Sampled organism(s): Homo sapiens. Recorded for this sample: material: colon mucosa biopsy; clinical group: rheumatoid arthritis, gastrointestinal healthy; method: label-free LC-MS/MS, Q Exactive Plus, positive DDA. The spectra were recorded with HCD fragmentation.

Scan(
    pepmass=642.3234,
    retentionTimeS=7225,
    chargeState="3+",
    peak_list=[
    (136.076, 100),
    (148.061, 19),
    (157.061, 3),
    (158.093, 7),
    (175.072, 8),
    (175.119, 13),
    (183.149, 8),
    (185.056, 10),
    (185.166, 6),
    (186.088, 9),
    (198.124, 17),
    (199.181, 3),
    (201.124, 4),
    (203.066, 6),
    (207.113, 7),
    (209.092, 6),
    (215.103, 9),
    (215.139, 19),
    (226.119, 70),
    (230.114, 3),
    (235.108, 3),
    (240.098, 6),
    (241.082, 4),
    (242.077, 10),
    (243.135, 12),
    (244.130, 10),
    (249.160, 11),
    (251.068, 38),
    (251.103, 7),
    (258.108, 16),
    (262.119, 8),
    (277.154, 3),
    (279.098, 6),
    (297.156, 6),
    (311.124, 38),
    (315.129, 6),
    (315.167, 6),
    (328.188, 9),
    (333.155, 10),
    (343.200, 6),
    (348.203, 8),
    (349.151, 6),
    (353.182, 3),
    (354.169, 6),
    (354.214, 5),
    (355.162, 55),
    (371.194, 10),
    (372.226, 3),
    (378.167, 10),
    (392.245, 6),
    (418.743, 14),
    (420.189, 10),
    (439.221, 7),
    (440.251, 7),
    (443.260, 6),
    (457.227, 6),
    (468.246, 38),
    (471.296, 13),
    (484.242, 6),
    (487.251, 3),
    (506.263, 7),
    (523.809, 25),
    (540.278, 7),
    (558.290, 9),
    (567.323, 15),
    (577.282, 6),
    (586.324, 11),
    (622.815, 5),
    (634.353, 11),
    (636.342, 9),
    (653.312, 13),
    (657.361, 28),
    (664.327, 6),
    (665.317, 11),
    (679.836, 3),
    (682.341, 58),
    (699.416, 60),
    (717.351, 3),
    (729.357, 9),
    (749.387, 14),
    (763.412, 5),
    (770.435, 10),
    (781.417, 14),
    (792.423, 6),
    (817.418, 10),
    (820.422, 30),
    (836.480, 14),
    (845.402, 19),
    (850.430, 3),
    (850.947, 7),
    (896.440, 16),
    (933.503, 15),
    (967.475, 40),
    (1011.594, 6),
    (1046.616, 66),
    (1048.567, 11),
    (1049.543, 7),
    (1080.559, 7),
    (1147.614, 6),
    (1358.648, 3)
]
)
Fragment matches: y1 +E at 148.061; y2 +Y at 311.124; y5 +KDV at 653.312; y6 +K at 781.417; y7 +D at 896.440; y8 +A at 967.475; y8²⁺ at 484.242; y9 +I at 1080.559; y11 +DY at 1358.648; y11²⁺ at 679.836; y12²⁺ +V at 729.357; y14²⁺ +EI at 850.430; b2 +PQ at 226.119; b3 +E at 355.162; b4 +I at 468.246; b6 +VD at 682.341; b7 +Y at 845.402; b2-NH3 at 209.092; b6-H2O at 664.327; b6-NH3 at 665.317; b13-H2O²⁺ at 749.387; a2 at 198.124; a4 at 440.251; int VD at 215.103; int EI-CO at 215.139; int QE-CO at 230.114; int QE-H2O at 240.098; int EI at 243.135; int DK at 244.130; int YI-CO at 249.160; int DY-CO at 251.103; int QE at 258.108; int YI at 277.154; int DY at 279.098; int ADK at 315.167; int IVD at 328.188; int KDV at 343.200; int QEI-H2O at 353.182; int QEI at 371.194; int DKK at 372.226; int VDY at 378.167; int ADKK at 443.260; int EIVD at 457.227; int KKDV at 471.296; int DKKD at 487.251; int KDVY at 506.263; immonium Y at 136.076
Ranking:
1. PQEIVDYIADKKDVYE (0.99)
PTMs: none; Mass error: +0.9 ppm; Share of listed intensity explained: 55%; Residues whose order the peaks leave open: P1-Q2, K12-V14